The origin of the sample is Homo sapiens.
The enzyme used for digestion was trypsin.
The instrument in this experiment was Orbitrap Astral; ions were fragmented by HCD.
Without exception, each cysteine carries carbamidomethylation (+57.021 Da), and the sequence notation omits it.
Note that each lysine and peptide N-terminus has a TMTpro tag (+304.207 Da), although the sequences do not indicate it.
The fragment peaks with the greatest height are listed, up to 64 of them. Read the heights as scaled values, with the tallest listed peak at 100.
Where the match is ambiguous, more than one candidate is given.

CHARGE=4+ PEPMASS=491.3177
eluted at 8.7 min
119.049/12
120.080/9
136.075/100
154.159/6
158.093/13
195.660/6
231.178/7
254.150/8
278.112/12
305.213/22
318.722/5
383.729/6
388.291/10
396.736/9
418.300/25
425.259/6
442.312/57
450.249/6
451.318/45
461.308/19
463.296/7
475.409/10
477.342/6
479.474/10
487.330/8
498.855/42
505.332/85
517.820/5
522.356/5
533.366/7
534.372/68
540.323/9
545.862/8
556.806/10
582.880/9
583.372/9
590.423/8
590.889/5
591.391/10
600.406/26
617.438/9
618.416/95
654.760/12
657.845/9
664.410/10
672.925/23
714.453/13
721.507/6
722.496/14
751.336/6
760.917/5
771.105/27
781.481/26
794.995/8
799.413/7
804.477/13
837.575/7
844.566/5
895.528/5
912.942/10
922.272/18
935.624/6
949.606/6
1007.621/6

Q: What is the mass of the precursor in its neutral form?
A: 1961.242 Da [(m/z − 1.00728) × 4].

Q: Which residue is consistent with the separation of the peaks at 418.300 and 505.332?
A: It works out to 87.032, which fits serine (S) (residue mass 87.032).

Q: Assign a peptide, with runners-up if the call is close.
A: LSIYNALKK (99%)

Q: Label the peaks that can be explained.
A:
| m/z | ion |
|---|---|
| 136.075 | Imm-Y |
| 278.112 | internal-YN |
| 305.213 | cleaved tag |
| 418.300 | b1 |
| 442.312 | y2²⁺ |
| 451.318 | y1 |
| 477.342 | a2 |
| 498.855 | y3²⁺ |
| 505.332 | b2 |
| 534.372 | y4²⁺ |
| 582.880 | y5-NH3²⁺ |
| 590.423 | a3 |
| 591.391 | y5²⁺ |
| 600.406 | b3-H2O |
| 618.416 | b3 |
| 654.760 | precursor³⁺ |
| 664.410 | y6-NH3²⁺ |
| 672.925 | y6²⁺ |
| 781.481 | b4 |
| 895.528 | b5 |

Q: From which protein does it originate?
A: Plectin (PLEC, Q15149), residues 3175 to 3183.

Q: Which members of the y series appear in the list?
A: y1, y2, y3, y4, y5 and y6.